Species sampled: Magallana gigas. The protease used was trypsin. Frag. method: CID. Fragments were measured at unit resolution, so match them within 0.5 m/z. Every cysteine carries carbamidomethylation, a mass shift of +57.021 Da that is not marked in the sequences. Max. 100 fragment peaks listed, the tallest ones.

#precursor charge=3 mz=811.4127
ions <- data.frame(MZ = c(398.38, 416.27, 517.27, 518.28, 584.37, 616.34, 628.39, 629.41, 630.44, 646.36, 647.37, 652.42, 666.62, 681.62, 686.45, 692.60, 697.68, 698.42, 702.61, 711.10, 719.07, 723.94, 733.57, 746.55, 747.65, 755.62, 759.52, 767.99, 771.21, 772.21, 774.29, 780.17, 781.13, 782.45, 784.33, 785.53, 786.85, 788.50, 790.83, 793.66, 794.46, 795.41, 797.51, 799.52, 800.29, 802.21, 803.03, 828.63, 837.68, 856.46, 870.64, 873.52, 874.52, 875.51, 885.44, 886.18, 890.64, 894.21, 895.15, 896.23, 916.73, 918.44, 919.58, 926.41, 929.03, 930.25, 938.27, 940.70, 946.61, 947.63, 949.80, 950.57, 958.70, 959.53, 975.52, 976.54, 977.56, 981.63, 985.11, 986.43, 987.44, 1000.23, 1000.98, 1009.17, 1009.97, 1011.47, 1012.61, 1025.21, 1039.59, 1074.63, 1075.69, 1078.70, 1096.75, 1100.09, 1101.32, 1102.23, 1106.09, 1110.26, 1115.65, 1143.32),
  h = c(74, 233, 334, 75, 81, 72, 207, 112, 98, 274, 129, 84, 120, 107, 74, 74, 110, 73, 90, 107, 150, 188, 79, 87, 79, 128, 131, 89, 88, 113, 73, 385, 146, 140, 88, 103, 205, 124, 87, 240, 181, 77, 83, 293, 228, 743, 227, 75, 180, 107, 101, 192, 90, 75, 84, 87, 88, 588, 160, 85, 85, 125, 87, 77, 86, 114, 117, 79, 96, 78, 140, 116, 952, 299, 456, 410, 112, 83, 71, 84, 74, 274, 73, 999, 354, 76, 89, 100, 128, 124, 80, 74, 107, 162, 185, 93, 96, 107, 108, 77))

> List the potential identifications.
- NVTLRPSTAVYEDLNIETPDGK: 99%

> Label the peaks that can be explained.
| m/z | ion |
|---|---|
| 416.27 | y4 |
| 517.27 | y5 |
| 518.28 | y5 iso1 |
| 584.37 | b5 |
| 628.39 | y6-18 |
| 629.41 | y6-18 iso1 |
| 646.36 | y6 |
| 647.37 | y6 iso1 |
| 666.62 | b12(2+) |
| 723.94 | b13(2+) |
| 759.52 | y7 |
| 780.17 | b14(2+) |
| 782.45 | y14(2+) |
| 828.63 | b15-18(2+) |
| 837.68 | b15(2+) |
| 856.46 | y8-17 |
| 873.52 | y8 |
| 874.52 | y8 iso1 |
| 894.21 | b16(2+) |
| 940.70 | b9 |
| 958.70 | b17(2+) |
| 1009.17 | b18(2+) |
| 1039.59 | b10 |
| 1110.26 | y20(2+) |

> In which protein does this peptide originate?
Ribosome-recycling factor, mitochondrial (A0A8W8L9J6), residues 138 to 159 (other genes whose proteins hold it: 1).

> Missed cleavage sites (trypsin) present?
Count: 0.

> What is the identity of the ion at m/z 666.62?
m/z 666.62 is due to b12(2+), that is, the first 12 residues (NVTLRPSTAVYE), charge 2+.

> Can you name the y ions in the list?
y4, y5, y6, y7, y8, y14 and y20.